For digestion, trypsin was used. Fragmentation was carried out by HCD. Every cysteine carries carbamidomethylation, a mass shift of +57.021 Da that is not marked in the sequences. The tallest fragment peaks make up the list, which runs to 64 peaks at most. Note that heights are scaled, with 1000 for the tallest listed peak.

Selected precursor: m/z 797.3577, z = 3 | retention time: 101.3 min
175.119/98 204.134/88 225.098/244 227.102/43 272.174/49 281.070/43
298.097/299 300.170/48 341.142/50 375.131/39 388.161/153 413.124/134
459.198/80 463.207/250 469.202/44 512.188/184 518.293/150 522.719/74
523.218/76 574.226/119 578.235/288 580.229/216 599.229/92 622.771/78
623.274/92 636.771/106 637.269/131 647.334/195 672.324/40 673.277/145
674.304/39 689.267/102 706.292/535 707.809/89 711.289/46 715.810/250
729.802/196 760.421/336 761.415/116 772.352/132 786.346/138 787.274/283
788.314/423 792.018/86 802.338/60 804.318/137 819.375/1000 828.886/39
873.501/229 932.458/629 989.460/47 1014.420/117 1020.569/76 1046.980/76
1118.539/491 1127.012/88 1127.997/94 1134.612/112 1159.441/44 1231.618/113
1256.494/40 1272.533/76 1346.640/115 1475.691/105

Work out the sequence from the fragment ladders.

Precursor m/z 797.3577, charge 3+, neutral mass 2389.051 Da.

Take water plus a proton (19.018) as the start and read the y series from the C-terminus:
y1 175.119: +156.101 = R
y3 463.207: +288.088 = possibly C(+57.02) + Q (order not shown)
y4 578.235: +115.028 = D
y5 706.292: +128.057 = Q
y6 819.375: +113.083 = L/I
y7 932.458: +113.083 = L/I
y8 1118.539: +186.081 = W
y9 1231.618: +113.079 = L/I
y10 1346.640: +115.022 = D
y11 1475.691: +129.051 = E
The whole peptide (MH+) lies 914.37 above the last y ion, matching a gap that this step does not resolve

Reading the b ions from the N-terminus, with a proton (1.007) as the start:
b2 298.097: +297.090 = possibly C(+57.02) + H (order not shown)
b3 413.124: +115.027 = D
b4 512.188: +99.064 = V
b5 599.229: +87.041 = S
b7 787.274: +188.045 = possibly G + M (order not shown)
b? 1159.441: +372.167 = possibly W + W
b? 1272.533: +113.092 = L/I

Between the cleavages of b 787.274 and y 1475.691, by the precursor mass: 128.10 = K

These singly charged ions give only part of the sequence: (297.090 Da)DVS(188.045 Da)KEDLWLLQD(288.088 Da)R. Any L could be I.

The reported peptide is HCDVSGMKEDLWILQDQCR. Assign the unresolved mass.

HC(+57.02) accounts for the 297.090 gap (calc. 297.090).
GM accounts for the 188.045 gap (calc. 188.062).
QC(+57.02) accounts for the 288.088 gap (calc. 288.089).
Peptide mass: 2389.061 Da (calculated).

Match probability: 90%
Peak labels: y1 at 175.119, int. LW-CO at 272.174, b2 at 298.097, int. LW at 300.170, int. CDV at 375.131, b3 at 413.124, y3 at 463.207, b4 at 512.188, b9++ at 522.719, b9++ isotope at 523.218, y4 at 578.235, b10++ at 580.229, b5 at 599.229, b11++ at 636.771, b11++ isotope at 637.269, y5-NH3 at 689.267, y5 at 706.292, b12++ at 729.802, b13++ at 786.346, b7 at 787.274, y6-NH3 at 802.338, y6 at 819.375, y7 at 932.458, y17++ at 1046.980, y8 at 1118.539, y18++ at 1127.012, b10 at 1159.441, y9 at 1231.618, b11 at 1272.533, y10 at 1346.640, y11 at 1475.691